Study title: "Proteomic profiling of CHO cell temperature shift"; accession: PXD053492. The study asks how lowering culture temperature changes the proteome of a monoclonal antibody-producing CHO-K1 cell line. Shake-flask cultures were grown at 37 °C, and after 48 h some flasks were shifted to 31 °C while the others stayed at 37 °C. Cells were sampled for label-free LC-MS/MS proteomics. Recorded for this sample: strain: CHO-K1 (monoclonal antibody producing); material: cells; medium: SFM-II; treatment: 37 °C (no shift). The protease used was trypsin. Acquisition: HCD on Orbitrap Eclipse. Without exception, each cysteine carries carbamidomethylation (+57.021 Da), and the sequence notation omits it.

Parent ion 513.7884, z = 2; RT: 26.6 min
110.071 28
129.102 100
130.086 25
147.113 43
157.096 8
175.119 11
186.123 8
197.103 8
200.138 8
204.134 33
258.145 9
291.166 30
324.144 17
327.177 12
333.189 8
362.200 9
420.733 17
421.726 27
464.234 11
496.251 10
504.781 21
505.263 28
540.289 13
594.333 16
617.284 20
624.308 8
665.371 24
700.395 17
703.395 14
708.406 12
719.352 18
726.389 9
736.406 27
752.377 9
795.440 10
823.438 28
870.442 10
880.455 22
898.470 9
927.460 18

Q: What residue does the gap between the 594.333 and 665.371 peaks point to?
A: The peaks are 71.038 apart, matching alanine (A) with residue mass 71.037.

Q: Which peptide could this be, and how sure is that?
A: [+42.0106]-AGRPAVAASGK (high, 99%)

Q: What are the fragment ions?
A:
  147.113 y1
  204.134 y2
  291.166 y3
  362.200 y4
  700.395 y8
  327.177 b3
  594.333 b6
  665.371 b7
  333.189 b7(2+)
  736.406 b8
  823.438 b9
  880.455 b10
  129.102 y1-H2O
  130.086 y1-NH3
  186.123 y2-H2O
  258.145 y6-NH3(2+)
  795.440 a9
  504.781 precursor-H2O(2+)

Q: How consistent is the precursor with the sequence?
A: Using the theoretical m/z of 513.7882, one obtains an error of +0.4 ppm.

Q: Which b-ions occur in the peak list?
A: b3, b6, b7, b8, b9 and b10.

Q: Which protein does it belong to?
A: Cytochrome b-c1 complex subunit 7 (LOC100762374, A0A8C2MX17), residues 2 to 12.

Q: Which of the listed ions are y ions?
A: y1, y2, y3, y4 and y8.